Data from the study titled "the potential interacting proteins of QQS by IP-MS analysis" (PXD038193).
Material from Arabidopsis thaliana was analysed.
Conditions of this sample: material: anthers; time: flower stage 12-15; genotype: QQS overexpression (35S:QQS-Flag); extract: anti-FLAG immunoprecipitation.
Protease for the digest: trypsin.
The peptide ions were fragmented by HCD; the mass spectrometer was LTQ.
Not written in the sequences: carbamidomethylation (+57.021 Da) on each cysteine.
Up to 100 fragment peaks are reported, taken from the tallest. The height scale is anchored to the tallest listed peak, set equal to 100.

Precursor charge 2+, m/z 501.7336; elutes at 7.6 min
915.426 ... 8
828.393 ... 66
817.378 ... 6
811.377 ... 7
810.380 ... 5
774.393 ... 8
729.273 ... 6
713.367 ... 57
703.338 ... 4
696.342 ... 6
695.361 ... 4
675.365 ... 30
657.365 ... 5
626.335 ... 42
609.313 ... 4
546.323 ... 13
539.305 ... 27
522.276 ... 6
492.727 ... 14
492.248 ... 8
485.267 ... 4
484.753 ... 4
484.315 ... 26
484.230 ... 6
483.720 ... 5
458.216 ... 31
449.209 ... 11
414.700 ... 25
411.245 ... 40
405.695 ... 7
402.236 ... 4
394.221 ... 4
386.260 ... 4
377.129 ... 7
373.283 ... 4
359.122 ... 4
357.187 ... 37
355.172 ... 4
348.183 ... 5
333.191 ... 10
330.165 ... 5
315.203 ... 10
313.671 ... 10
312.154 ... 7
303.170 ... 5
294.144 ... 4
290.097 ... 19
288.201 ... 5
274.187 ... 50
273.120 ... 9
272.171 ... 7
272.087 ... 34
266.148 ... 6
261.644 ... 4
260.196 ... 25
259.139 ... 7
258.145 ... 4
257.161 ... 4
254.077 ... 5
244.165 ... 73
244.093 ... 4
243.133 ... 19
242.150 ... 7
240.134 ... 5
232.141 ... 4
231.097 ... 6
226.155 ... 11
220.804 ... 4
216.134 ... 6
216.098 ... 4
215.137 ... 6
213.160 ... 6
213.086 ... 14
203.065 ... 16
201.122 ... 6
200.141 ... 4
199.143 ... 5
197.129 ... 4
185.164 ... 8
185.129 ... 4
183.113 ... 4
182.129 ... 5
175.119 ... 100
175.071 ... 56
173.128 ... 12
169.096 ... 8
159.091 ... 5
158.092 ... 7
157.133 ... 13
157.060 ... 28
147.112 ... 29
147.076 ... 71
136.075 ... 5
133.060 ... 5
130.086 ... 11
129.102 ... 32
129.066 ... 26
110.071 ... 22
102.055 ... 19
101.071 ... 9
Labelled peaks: {"175.119": "y1 +R", "274.187": "y2 +V", "411.245": "y3 +H", "539.305": "y4 +Q", "626.335": "y5 +S", "313.671": "y5^2+", "713.367": "y6 +S", "357.187": "y6^2+", "828.393": "y7 +D", "414.700": "y7^2+", "915.426": "y8 +S", "458.216": "y8^2+", "175.071": "b2 +SS", "290.097": "b3 +D", "377.129": "b4 +S", "729.273": "b7 +SQH", "158.092": "y1-17", "257.161": "y2-17", "394.221": "y3-17", "522.276": "y4-17", "261.644": "y4-17^2+", "609.313": "y5-17", "695.361": "y6-18", "696.342": "y6-17", "348.183": "y6-18^2+", "810.380": "y7-18", "405.695": "y7-18^2+", "449.209": "y8-18^2+", "157.060": "b2-18", "272.087": "b3-18", "359.122": "b4-18", "147.076": "a2", "492.727": "precursor-18^2+", "203.065": "SD internal", "216.098": "SQ internal", "101.071": "imm(Q)", "110.071": "imm(H)"}
Putative peptide: SSDSSQHVR 99%
PTMs: none | Elemental formula: C38H63N15O17 | Precursor mass error: +0.0 ppm | Intensity explained: 58% | Bond coverage: 8 of 8 | Measured neutral mass: 1001.453 Da | Order not shown by the fragments: none